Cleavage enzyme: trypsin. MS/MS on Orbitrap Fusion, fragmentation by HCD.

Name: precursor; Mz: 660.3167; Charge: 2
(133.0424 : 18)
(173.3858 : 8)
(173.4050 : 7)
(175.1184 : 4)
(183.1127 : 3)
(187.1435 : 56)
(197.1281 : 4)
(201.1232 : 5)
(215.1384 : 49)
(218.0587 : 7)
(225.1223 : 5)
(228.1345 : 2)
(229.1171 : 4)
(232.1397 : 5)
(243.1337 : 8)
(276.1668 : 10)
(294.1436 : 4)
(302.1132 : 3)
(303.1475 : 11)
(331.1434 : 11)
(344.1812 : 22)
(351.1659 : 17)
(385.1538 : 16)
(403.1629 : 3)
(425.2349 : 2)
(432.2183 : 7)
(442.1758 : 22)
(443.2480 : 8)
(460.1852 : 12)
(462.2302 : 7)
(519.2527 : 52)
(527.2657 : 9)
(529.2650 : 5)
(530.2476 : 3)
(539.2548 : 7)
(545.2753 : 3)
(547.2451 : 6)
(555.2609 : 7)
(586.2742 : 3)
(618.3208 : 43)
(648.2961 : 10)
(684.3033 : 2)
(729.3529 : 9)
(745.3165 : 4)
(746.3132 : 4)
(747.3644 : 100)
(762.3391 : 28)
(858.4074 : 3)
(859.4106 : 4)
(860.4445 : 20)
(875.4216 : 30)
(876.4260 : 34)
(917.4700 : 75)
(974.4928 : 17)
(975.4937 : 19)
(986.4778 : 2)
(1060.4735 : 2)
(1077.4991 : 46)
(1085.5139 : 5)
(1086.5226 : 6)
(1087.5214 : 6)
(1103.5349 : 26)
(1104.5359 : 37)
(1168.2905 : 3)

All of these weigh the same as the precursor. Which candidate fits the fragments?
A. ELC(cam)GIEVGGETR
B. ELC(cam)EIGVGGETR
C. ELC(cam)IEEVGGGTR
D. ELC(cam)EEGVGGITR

A.

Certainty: 99%
Fragment assignments: 747.3644 (y7+); 917.4700 (y9+); 519.2527 (y5+); 215.1384 (a2+); 1077.4991 (y10+); 618.3208 (y6+); 442.1758 (b4-H2O+); 860.4445 (y8+); 133.0424 (imm(C(cam))); 385.1538 (b3-H2O+); 460.1852 (b4+); 331.1434 (int(LC(cam)G)); 276.1668 (y2+); 729.3529 (y7-H2O+); 243.1337 (b2+); 218.0587 (int(C(cam)G)); 555.2609 (b5-H2O+); 539.2548 (y10++); 462.2302 (y4+); 225.1223 (b2-H2O+); 201.1232 (int(EV-CO)); 229.1171 (int(EV)); 175.1184 (y1+); 858.4074 (b8+); 530.2476 (y10-H2O++); 403.1629 (b3+); 1060.4735 (y10-NH3+); 684.3033 (b6-H2O+)
Looks chimeric with: TIEVLNTDAEGR, 2+, precursor 659.34. Ions: 232.1397 (y2+); 344.1812 (b3+); 432.2183 (y4+); 443.2480 (b4+); 547.2451 (y5+); 648.2961 (y6+); 762.3391 (y7+); 875.4216 (y8+); 974.4928 (y9+); 1103.5349 (y10+)